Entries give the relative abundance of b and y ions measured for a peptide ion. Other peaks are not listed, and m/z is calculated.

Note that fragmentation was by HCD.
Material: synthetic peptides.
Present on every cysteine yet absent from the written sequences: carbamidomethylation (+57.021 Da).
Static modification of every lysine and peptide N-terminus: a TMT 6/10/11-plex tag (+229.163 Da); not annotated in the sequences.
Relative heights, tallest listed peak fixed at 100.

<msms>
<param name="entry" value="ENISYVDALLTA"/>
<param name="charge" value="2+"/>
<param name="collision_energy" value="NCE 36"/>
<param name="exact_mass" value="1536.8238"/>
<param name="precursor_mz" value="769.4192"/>
<masses>191.103 304.187 359.213 473.256 586.340 673.372 836.435 935.504 1050.531 1121.568 1234.652</masses>
<heights>17 1 6 15 36 65 95 17 100 92 21</heights>
<annotation>"y_2" "y_3" "b_1" "b_2" "b_3" "b_4" "b_5" "b_6" "b_7" "b_8" "b_9"</annotation>
</msms>

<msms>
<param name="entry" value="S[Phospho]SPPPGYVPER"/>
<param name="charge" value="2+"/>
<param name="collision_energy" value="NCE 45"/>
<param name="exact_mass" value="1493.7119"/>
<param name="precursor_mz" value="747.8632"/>
<masses>175.119 304.162 397.169 401.214 409.214 457.740 500.283 506.267 581.253 663.346 720.367 817.420 832.380 914.473 1011.526 1098.558</masses>
<heights>100 3 23 67 9 12 14 2 6 5 10 30 3 29 40 10</heights>
<annotation>"y_1" "y_2" "b_1" "y_3" "y_7 2+" "y_8 2+" "y_4" "y_9 2+" "b_3" "y_5" "y_6" "y_7" "b_6" "y_8" "y_9" "y_10"</annotation>
</msms>

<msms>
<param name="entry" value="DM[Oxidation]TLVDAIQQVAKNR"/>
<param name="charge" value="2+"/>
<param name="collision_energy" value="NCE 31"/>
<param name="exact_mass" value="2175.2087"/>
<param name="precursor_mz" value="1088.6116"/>
<masses>175.119 345.197 628.885 706.364 717.457 805.433 916.517 920.460 944.584 1072.642 1256.764 1371.791 1470.859</masses>
<heights>14 29 43 14 14 14 29 71 14 29 100 29 14</heights>
<annotation>"y_1" "b_1" "y_9 2+" "b_4" "y_4" "b_5" "y_14 2+" "b_6" "y_6" "y_7" "y_9" "y_10" "y_11"</annotation>
</msms>

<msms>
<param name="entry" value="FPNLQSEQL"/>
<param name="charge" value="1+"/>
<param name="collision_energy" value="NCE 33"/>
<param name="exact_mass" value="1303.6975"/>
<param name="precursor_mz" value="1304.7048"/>
<masses>260.160 377.239 474.291 476.235 588.334 604.294 701.418 717.378 829.477 916.509 928.473 1045.552 1173.610</masses>
<heights>3 100 6 1 36 3 41 2 46 17 25 25 17</heights>
<annotation>"y_2" "b_1" "b_2" "y_4" "b_3" "y_5" "b_4" "y_6" "b_5" "b_6" "y_8" "b_7" "b_8"</annotation>
</msms>

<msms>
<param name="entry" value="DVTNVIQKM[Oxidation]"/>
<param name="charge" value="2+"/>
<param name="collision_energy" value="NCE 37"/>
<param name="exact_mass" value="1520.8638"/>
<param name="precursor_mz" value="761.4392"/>
<masses>345.197 444.266 523.311 545.313 651.370 659.356 678.916 758.425 764.454 871.509 999.567</masses>
<heights>79 36 5 31 5 74 26 100 5 64 38</heights>
<annotation>"b_1" "b_2" "y_2" "b_3" "y_3" "b_4" "b_8 2+" "b_5" "y_4" "b_6" "b_7"</annotation>
</msms>

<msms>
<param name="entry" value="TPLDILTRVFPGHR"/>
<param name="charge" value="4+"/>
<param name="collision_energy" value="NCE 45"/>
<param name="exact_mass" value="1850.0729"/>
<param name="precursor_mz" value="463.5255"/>
<masses>175.119 233.630 312.178 331.218 369.199 428.271 466.252 485.272 541.355 541.815 570.353 598.357 613.320 655.870 656.382 712.389 769.466 882.550</masses>
<heights>33 3 3 100 7 2 21 5 9 6 2 3 8 3 29 9 4 2</heights>
<annotation>"y_1" "y_4 2+" "y_2" "b_1" "y_3" "b_2" "y_4" "y_8 2+" "b_3" "y_9 2+" "b_8 2+" "y_10 2+" "y_5" "y_11 2+" "b_4" "y_6" "b_5" "b_6"</annotation>
</msms>

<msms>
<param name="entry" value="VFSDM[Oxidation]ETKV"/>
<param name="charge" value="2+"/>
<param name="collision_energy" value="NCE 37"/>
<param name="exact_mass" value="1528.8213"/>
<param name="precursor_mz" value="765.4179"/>
<masses>329.239 475.344 476.307 563.339 576.392 678.366 705.434 706.878 825.401 852.470 954.444 967.497 1054.529 1055.492 1201.597</masses>
<heights>100 39 39 16 38 84 20 9 4 11 5 3 5 3 10</heights>
<annotation>"b_1" "y_2" "b_2" "b_3" "y_3" "b_4" "y_4" "b_8 2+" "b_5" "y_5" "b_6" "y_6" "y_7" "b_7" "y_8"</annotation>
</msms>

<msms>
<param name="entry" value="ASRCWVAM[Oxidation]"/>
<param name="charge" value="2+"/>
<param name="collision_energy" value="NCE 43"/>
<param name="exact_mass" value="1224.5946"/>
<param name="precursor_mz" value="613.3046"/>
<masses>166.053 237.090 301.207 352.689 388.239 445.729 495.263 530.782 544.340 890.450 989.519</masses>
<heights>100 32 41 71 21 91 71 47 35 35 24</heights>
<annotation>"y_1" "y_2" "b_1" "b_4 2+" "b_2" "b_5 2+" "b_6 2+" "b_7 2+" "b_3" "b_5" "b_6"</annotation>
</msms>

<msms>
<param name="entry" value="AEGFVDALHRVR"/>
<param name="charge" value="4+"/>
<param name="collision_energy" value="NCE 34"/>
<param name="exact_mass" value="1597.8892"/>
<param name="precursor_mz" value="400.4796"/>
<masses>175.119 274.187 284.177 301.207 340.719 376.238 430.250 433.751 483.286 487.271 556.820 567.347 585.331 634.340</masses>
<heights>10 3 7 13 8 67 21 100 53 72 4 3 2 31</heights>
<annotation>"y_1" "y_2" "y_4 2+" "b_1" "y_5 2+" "y_6 2+" "b_2" "y_7 2+" "y_8 2+" "b_3" "y_9 2+" "y_4" "y_10 2+" "b_4"</annotation>
</msms>

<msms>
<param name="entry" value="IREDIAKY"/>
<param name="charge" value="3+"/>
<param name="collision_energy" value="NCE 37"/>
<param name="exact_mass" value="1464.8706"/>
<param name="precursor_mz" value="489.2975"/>
<masses>182.081 250.181 314.703 343.254 372.216 428.758 464.277 539.339 562.319 610.376 723.460 743.425 838.487 856.509 927.546 967.530</masses>
<heights>4 6 4 5 100 4 5 29 2 37 34 10 4 4 7 3</heights>
<annotation>"y_1" "b_2 2+" "b_3 2+" "b_1" "b_4 2+" "b_5 2+" "b_6 2+" "y_2" "y_7 2+" "y_3" "y_4" "b_4" "y_5" "b_5" "b_6" "y_6"</annotation>
</msms>